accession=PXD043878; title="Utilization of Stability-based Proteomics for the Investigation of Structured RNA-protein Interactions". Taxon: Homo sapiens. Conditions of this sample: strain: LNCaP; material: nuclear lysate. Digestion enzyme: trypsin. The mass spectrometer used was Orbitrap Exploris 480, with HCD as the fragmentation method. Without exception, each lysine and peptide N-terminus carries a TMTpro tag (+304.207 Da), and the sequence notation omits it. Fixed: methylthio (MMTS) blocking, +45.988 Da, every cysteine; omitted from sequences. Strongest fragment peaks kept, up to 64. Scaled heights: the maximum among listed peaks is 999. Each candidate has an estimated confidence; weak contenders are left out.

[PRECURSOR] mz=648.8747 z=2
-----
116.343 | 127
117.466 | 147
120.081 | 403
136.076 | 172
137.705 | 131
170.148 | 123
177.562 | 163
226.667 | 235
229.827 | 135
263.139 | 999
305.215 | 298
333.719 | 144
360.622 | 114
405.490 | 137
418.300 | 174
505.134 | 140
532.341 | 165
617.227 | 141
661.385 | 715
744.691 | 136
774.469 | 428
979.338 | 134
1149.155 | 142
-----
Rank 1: LNEILFPF
Probability correct: 98%
PTMs: only the fixed ones | Matched intensity: 58% | Bonds covered: 5 of 7 | Source protein: 1-phosphatidylinositol 4,5-bisphosphate phosphodiesterase beta-4 (PLCB4, Q15147) | Species: Homo sapiens | Order not fixed by the main ion series: L5-F6, P7-F8
Matched peaks: 263.139: y2+, 418.300: b1+, 532.341: b2+, 661.385: b3+, 774.469: b4+, 120.081: immonium F, 305.215: intact tag